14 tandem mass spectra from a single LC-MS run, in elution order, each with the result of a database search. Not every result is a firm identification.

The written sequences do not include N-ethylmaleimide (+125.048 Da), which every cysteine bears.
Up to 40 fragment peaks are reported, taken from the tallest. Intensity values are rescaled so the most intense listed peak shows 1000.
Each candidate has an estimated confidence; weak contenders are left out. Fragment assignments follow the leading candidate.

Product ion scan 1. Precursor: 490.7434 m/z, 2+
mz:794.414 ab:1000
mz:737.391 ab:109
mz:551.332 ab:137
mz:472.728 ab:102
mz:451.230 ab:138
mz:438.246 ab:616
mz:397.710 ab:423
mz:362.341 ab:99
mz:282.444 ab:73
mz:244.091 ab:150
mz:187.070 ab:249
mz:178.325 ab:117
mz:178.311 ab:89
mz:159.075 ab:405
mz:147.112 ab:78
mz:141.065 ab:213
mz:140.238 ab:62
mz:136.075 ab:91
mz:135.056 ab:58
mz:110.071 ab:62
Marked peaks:
- 110.071: imm(H)
- 147.112: y1
- 159.075: a2
- 187.070: b2
- 244.091: b3
- 397.710: y8(2+)
- 438.246: y4
- 551.332: y5
- 737.391: y7
- 794.414: y8
Top candidate: GEGGELPGHK
Confidence in the match: 99%
Not ruled out: none in contention
Peptide ends: one end was not made by the enzyme
Residues whose order the peaks leave open: G1-E2, G4-E5, P7-H9

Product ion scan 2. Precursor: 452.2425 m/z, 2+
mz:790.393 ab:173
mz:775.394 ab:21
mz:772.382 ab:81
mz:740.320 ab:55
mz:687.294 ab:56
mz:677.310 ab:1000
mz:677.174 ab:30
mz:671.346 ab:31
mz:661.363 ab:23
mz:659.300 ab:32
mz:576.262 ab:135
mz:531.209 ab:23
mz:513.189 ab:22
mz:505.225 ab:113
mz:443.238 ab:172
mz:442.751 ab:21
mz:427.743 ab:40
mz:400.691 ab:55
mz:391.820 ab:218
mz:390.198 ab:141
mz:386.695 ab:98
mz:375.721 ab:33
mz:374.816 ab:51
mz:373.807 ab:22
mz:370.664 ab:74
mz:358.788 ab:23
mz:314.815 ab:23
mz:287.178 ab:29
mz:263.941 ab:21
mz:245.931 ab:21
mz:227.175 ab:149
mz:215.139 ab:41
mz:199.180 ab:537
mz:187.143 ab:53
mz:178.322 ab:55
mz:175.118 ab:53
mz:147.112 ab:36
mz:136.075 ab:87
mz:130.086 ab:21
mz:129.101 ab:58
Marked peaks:
- 129.101: y1-H2O
- 130.086: y1-NH3
- 147.112: y1
- 187.143: int(LT-CO)
- 199.180: a2
- 215.139: int(LT)
- 227.175: b2
- 386.695: y8-H2O(2+)
- 390.198: y4
- 443.238: precursor-H2O(2+)
- 505.225: y5
- 576.262: y6
- 659.300: y7-H2O
- 677.310: y7
- 772.382: y8-H2O
- 790.393: y8
Top candidate: LLTADGGEK
Confidence in the match: 99%
Not ruled out: none in contention
Peptide ends: one end was not made by the enzyme
Residues whose order the peaks leave open: G6-E8

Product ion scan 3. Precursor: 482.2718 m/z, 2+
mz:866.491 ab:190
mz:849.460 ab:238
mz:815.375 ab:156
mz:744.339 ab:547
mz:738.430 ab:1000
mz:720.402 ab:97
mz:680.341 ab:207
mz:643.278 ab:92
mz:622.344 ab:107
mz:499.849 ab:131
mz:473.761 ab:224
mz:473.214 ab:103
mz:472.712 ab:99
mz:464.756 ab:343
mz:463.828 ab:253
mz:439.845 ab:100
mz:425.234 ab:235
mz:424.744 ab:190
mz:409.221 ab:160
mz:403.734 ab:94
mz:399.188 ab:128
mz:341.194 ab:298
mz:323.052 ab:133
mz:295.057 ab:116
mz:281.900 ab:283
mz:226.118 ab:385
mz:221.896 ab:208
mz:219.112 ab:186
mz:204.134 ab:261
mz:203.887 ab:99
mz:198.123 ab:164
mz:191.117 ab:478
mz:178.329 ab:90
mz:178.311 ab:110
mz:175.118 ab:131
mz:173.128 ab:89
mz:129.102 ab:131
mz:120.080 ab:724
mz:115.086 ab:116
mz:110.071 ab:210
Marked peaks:
- 110.071: imm(H)
- 129.102: y1-H2O
- 198.123: a2
- 204.134: y2
- 226.118: b2
- 341.194: y3
- 409.221: b8(2+)
- 425.234: y8-NH3(2+)
- 473.761: precursor-NH3(2+)
- 738.430: y7
- 849.460: y8-NH3
- 866.491: y8
Top candidate: PQGVQIHGK
Confidence in the match: 98%
Not ruled out: none in contention
Peptide ends: one end was not made by the enzyme
Residues whose order the peaks leave open: G3-I6

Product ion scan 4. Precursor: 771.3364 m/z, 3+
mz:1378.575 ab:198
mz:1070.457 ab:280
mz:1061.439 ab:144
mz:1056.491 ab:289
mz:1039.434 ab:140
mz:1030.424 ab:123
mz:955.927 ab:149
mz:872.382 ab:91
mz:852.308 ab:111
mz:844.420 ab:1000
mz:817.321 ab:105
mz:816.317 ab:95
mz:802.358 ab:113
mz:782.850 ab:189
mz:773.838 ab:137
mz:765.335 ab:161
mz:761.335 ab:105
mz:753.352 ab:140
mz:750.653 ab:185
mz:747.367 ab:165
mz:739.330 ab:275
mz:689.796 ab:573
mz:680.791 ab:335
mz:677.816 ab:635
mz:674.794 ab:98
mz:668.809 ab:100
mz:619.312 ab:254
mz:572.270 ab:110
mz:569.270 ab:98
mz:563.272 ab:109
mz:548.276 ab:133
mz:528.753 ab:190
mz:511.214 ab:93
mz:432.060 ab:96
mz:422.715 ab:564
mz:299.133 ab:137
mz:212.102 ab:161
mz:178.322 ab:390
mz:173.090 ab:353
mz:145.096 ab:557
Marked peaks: -
Top candidate: no reliable match

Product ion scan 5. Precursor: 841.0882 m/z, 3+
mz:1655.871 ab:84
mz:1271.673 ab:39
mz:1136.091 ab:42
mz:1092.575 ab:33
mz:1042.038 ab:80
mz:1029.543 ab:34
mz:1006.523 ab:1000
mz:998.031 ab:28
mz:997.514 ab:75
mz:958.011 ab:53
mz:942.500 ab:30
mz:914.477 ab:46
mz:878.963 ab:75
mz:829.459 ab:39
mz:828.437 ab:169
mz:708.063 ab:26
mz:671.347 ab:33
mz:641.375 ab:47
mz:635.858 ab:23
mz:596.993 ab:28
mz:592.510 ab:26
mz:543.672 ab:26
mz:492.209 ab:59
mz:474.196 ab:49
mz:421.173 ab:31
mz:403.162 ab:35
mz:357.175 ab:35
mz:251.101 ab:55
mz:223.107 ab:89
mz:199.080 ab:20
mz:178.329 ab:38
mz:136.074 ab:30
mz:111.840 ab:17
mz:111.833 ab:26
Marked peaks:
- 136.074: imm(Y)
- 223.107: a2
- 251.101: b2
- 357.175: int(STAP)
- 421.173: b4-H2O
- 492.209: b5-H2O
- 641.375: y6
- 828.437: y17(2+)
- 829.459: y8
- 878.963: y18(2+)
- 914.477: y19(2+)
- 958.011: y20(2+)
- 997.514: y21-H2O(2+)
- 1006.523: y21(2+)
- 1042.038: y22(2+)
- 1092.575: y23(2+)
- 1136.091: y24(2+)
- 1271.673: y13
- 1655.871: y17
Top candidate: SYSTAPSATPSSINGASLSTPSGPRK
Confidence in the match: 90%
Not ruled out: none in contention
Peptide ends: one end was not made by the enzyme
Residues whose order the peaks leave open: S1-Y2, P10-I13, N14-L18, S19-T20, P21-K26

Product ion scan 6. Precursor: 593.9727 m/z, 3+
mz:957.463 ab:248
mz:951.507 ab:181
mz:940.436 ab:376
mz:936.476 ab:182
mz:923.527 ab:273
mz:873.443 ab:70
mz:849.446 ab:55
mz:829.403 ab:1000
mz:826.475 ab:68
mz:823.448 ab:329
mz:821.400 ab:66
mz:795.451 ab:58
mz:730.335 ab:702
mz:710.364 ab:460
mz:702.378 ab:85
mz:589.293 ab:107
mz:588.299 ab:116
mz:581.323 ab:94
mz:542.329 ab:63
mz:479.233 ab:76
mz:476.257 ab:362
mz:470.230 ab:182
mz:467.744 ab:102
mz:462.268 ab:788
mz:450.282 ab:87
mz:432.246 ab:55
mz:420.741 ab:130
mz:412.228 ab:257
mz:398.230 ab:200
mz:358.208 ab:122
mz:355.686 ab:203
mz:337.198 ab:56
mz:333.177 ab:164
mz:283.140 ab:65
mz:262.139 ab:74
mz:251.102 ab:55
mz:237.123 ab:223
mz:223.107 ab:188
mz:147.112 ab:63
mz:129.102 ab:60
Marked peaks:
- 129.102: y1-H2O
- 147.112: y1
- 262.139: y2
- 333.177: y3
- 337.198: b3
- 355.686: b6(2+)
- 412.228: b7(2+)
- 432.246: y4
- 450.282: b4
- 467.744: b8-NH3(2+)
- 470.230: y10-H2O(2+)
- 476.257: b8(2+)
- 479.233: y10(2+)
- 581.323: b5
- 588.299: precursor-NH3(3+)
- 710.364: b6
- 730.335: y8
- 795.451: a7
- 823.448: b7
- 829.403: y9
- 940.436: y10-NH3
- 951.507: b8
- 957.463: y10
Top candidate: KAHLMEIQVN(-nh3)GGSVADK
Confidence in the match: 70%
Not ruled out: none in contention

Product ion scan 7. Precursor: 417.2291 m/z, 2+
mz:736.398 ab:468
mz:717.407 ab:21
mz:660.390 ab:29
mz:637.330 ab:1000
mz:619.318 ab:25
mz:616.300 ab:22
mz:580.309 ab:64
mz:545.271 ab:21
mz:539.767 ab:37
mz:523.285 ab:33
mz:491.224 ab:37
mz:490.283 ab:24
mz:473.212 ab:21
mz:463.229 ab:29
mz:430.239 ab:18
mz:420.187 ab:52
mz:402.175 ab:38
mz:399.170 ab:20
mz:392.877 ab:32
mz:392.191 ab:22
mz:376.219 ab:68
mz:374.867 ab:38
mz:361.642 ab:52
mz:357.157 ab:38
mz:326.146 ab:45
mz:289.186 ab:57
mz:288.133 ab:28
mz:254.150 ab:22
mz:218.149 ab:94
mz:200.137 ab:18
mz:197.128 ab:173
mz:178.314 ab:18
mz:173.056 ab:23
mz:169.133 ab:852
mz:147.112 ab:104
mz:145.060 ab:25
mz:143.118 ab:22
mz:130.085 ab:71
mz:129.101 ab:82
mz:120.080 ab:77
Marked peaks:
- 120.080: imm(F)
- 129.101: y1-H2O
- 130.085: y1-NH3
- 147.112: y1
- 169.133: a2
- 197.128: b2
- 218.149: y2
- 254.150: b3
- 289.186: y3
- 376.219: y4
- 523.285: y5
- 545.271: b6
- 580.309: y6
- 619.318: y7-H2O
- 637.330: y7
- 736.398: y8
Top candidate: PVGGFSAAK
Confidence in the match: 99%
Not ruled out: none in contention
Peptide ends: one end was not made by the enzyme
Residues whose order the peaks leave open: none

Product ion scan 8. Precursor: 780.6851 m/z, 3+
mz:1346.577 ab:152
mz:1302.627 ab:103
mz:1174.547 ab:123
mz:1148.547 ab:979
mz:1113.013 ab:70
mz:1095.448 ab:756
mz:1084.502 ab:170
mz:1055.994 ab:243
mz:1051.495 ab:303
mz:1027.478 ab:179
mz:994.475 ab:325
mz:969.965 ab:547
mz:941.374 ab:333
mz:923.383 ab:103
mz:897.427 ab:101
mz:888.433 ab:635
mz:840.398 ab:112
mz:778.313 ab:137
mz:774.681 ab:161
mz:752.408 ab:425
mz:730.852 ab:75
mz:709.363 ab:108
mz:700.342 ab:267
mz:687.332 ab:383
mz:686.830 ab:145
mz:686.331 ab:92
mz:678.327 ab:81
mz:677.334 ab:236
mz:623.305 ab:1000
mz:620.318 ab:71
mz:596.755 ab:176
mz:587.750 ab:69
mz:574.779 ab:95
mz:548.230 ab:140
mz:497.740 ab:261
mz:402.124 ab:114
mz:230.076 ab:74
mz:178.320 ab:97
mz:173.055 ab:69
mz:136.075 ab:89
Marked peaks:
- 136.075: imm(Y)
- 173.055: b2
- 230.076: b3
- 402.124: b5
- 497.740: y9(2+)
- 548.230: b11(2+)
- 574.779: y11(2+)
- 587.750: b12-H2O(2+)
- 596.755: b12(2+)
- 620.318: y5
- 623.305: y12(2+)
- 677.334: y6
- 700.342: y14(2+)
- 774.681: precursor-H2O(3+)
- 778.313: b8
- 840.398: y7
- 888.433: y17(2+)
- 897.427: y8
- 941.374: b9
- 969.965: y18(2+)
- 994.475: y9
- 1027.478: y19(2+)
- 1051.495: y10
- 1055.994: y20(2+)
- 1084.502: y21(2+)
- 1095.448: b11
- 1113.013: y22(2+)
- 1148.547: y11
- 1302.627: y13
- 1346.577: b14
Top candidate: N(deam)GGGDYGRYPGPPGPGYGPYGQR
Confidence in the match: 98%
Not ruled out: none in contention
Residues whose order the peaks leave open: G7-R8, P19-R23

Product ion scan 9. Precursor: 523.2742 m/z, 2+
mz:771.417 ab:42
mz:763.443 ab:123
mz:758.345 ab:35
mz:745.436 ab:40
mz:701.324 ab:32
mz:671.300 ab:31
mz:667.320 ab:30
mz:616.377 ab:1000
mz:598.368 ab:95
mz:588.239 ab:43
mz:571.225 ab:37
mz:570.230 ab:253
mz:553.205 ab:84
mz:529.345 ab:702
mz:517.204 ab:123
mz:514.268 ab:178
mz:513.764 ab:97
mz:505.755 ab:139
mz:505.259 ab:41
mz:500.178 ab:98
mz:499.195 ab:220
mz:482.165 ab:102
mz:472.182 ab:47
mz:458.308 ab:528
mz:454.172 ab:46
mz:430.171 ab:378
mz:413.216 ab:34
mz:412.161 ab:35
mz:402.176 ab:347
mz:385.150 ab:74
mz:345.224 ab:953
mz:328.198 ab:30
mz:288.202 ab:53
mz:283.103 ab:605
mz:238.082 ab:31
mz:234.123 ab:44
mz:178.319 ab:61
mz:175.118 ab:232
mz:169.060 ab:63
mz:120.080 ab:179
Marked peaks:
- 120.080: imm(F)
- 169.060: b2
- 175.118: y1
- 283.103: b3
- 288.202: y2
- 328.198: y3-NH3
- 345.224: y3
- 402.176: a4
- 412.161: b4-H2O
- 430.171: b4
- 458.308: y4
- 499.195: b5-H2O
- 500.178: b5-NH3
- 514.268: precursor-H2O(2+)
- 517.204: b5
- 529.345: y5
- 570.230: b6-H2O
- 588.239: b6
- 598.368: y6-H2O
- 616.377: y6
- 701.324: b7
- 745.436: y7-H2O
- 758.345: b8
- 763.443: y7
Top candidate: (pyro)-EGNFSAIGIR
Confidence in the match: 75%
Not ruled out: none in contention

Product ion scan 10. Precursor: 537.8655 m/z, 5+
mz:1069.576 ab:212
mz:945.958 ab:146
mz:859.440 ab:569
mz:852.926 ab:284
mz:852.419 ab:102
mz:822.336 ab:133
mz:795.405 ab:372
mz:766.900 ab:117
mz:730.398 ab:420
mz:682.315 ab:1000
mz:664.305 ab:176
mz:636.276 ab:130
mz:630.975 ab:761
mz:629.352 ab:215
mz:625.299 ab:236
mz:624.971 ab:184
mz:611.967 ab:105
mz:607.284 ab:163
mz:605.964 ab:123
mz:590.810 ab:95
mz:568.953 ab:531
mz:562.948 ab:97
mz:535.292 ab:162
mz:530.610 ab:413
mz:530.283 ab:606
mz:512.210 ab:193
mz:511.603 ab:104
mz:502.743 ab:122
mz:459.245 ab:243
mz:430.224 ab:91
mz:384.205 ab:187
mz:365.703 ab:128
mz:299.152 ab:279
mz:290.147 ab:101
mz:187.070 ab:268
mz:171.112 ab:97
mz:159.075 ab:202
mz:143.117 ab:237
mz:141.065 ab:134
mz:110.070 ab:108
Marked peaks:
- 110.070: imm(H)
- 143.117: int(IG-CO)
- 159.075: int(GE-CO)
- 171.112: int(IG)
- 187.070: int(GE)
- 365.703: y6(2+)
- 430.224: y7(2+)
- 459.245: y3
- 511.603: y13(3+)
- 512.210: b5
- 530.283: y4
- 530.610: y14(3+)
- 535.292: y9(2+)
- 568.953: y15(3+)
- 590.810: y10-NH3(2+)
- 607.284: b6-H2O
- 611.967: y16(3+)
- 625.299: b6
- 629.352: y5
- 630.975: y17(3+)
- 664.305: b7-H2O
- 682.315: b7
- 730.398: y6
- 766.900: y13(2+)
- 795.405: b8
- 852.419: b9
- 852.926: y15(2+)
- 859.440: y7
- 945.958: y17(2+)
- 1069.576: y9
Top candidate: ATHDSIGLGEDGPTHQPIETVAHFR
Confidence in the match: 99%
Not ruled out: none in contention
Peptide ends: one end was not made by the enzyme
Residues whose order the peaks leave open: A1-S5, P13-Q16, P17-I18, H23-R25

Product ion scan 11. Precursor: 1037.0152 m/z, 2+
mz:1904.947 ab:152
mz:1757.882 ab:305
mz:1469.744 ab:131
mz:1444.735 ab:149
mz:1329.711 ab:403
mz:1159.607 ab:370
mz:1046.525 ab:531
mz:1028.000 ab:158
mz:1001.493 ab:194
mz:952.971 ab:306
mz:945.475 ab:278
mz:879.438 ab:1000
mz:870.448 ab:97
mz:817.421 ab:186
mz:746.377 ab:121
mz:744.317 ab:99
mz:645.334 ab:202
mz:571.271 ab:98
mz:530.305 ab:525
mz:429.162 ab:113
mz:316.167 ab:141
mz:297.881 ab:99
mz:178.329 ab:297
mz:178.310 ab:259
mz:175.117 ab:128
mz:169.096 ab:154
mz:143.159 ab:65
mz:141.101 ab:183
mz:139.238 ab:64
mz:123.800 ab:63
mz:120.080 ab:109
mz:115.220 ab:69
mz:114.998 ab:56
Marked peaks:
- 120.080: imm(F)
- 141.101: a2
- 169.096: b2
- 175.117: y1
- 316.167: b3
- 429.162: int(PTDD)
- 530.305: y5
- 645.334: y6
- 744.317: b7
- 746.377: y7
- 817.421: y8
- 870.448: y17-H2O(2+)
- 879.438: y17(2+)
- 945.475: y9
- 952.971: y18(2+)
- 1001.493: y19(2+)
- 1028.000: precursor-H2O(2+)
- 1046.525: y10
- 1159.607: y11
- 1329.711: y13
- 1444.735: y14
- 1757.882: y17
- 1904.947: y18
Top candidate: APFPTDDGLLTQATN(deam)GNIAR
Confidence in the match: 99%
Not ruled out: none in contention
Residues whose order the peaks leave open: P4-D6, G8-L9, G16-A19

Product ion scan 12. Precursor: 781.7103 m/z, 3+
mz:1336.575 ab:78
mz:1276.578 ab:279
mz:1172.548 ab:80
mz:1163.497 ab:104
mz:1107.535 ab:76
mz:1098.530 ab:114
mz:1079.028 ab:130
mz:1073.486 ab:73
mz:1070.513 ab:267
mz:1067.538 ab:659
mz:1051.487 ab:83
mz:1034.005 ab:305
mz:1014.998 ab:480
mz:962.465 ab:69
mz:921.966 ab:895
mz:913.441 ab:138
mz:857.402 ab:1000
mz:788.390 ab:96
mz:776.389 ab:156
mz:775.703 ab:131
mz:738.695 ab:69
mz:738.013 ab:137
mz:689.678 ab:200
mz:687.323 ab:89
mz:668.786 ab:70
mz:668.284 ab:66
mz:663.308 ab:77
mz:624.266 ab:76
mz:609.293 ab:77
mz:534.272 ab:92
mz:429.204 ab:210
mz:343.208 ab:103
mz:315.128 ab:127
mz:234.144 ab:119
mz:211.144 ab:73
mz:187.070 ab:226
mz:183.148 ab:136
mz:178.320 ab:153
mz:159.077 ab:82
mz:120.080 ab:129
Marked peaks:
- 120.080: imm(F)
- 159.077: a2
- 183.148: int(IP-CO)
- 187.070: b2
- 211.144: int(IP)
- 234.144: y2
- 315.128: b3
- 429.204: y7(2+)
- 534.272: y9(2+)
- 624.266: int(PTFYD)
- 663.308: int(PGLHEE)
- 687.323: b13(2+)
- 775.703: precursor-H2O(3+)
- 788.390: y13(2+)
- 857.402: y7
- 921.966: y16(2+)
- 1014.998: y18(2+)
- 1067.538: y9
- 1070.513: y19-NH3(2+)
- 1079.028: y19(2+)
- 1163.497: b11
- 1276.578: b12
Top candidate: GQ(deam)QGEPGLHEEIPIPTFYDSK
Confidence in the match: 85%
Not ruled out: none in contention
Residues whose order the peaks leave open: G1-Q2, G4-E5, P6-L8, H9-E11, P15-D19, S20-K21

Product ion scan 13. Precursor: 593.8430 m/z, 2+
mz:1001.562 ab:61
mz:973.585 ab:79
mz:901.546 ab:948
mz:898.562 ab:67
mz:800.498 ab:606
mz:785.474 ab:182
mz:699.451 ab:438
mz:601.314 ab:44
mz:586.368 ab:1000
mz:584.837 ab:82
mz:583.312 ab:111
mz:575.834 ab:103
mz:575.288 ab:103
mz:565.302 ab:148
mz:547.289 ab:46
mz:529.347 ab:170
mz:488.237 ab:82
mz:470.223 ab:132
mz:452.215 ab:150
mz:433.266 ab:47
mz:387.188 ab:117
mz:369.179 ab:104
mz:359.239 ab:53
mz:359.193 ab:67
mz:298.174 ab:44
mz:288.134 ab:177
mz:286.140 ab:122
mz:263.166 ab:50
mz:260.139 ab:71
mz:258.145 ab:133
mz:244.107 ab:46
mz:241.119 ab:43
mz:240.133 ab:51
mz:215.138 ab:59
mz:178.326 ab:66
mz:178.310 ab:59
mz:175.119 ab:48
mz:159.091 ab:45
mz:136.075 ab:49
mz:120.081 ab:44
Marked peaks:
- 175.119: y1
- 215.138: int(IT)
- 258.145: a3
- 286.140: b3
- 359.193: a4
- 359.239: y3
- 369.179: b4-H2O
- 387.188: b4
- 470.223: b5-H2O
- 488.237: b5
- 529.347: y5
- 583.312: b6-H2O
- 584.837: precursor-H2O(2+)
- 586.368: y6
- 601.314: b6
- 699.451: y7
- 800.498: y8
- 901.546: y9
Top candidate: N(deam)GITTLGGLIAR
Confidence in the match: 99%
Not ruled out: none in contention
Residues whose order the peaks leave open: N1-I3, G8-L9, I10-A11

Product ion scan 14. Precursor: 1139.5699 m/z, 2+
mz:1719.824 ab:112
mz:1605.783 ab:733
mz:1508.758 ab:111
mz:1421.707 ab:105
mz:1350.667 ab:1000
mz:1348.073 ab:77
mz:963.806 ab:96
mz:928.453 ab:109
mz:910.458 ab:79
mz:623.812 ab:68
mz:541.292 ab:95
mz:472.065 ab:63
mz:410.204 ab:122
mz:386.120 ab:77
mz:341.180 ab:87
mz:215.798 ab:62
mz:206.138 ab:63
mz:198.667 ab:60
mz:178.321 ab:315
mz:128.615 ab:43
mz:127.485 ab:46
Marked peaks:
- 341.180: b4-H2O
- 410.204: int(PSAPG)
- 541.292: b6-H2O
- 910.458: b10-H2O
- 1350.667: y13
- 1421.707: y14
- 1508.758: y15
- 1605.783: y16
- 1719.824: y17
Top candidate: ASSISLNPSAPGSATFLASSYLH
Confidence in the match: 45%
Not ruled out: ASSISINPSAPGSATFLASSYLH, probability 10%
Mass alone cannot separate the I and L versions.

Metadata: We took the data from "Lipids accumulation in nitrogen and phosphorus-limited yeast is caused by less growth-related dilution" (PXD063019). Species in the dataset: Yarrowia lipolytica and Rhodotorula toruloides. Conditions of this sample: strain: IFO0880; material: cells; method: label-free data-dependent acquisition, Orbitrap Fusion Lumos. The proteins had been digested by trypsin. Fragmentation | HCD.